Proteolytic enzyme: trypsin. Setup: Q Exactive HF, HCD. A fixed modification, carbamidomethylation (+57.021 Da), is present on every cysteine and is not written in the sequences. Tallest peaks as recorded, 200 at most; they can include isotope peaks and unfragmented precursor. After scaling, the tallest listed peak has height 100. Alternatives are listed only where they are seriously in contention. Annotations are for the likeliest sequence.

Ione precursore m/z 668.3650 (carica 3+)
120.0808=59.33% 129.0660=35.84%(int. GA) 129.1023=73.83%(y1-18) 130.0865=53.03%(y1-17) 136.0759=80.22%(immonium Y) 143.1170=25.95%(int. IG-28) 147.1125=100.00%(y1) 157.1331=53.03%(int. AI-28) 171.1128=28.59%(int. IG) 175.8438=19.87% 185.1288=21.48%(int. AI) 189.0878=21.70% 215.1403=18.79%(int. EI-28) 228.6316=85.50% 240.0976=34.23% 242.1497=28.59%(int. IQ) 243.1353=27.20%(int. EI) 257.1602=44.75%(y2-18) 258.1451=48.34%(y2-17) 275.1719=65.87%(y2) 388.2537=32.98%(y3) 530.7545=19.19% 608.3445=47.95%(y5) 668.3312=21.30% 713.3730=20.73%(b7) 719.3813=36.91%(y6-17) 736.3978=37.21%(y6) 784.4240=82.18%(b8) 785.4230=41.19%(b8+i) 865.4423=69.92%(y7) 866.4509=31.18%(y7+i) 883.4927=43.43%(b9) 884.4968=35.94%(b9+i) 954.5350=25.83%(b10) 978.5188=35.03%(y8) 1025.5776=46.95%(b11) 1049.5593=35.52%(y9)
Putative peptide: KIDEIGGAVAAIEQGYIQK (near certain)
Mods: none
Theoretical neutral mass: 2002.0735 Da
Matched intensity: 84%
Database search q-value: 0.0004
Neutral mass: 2002.073 Da
Order taken from the database: K1-G7, G15-Y16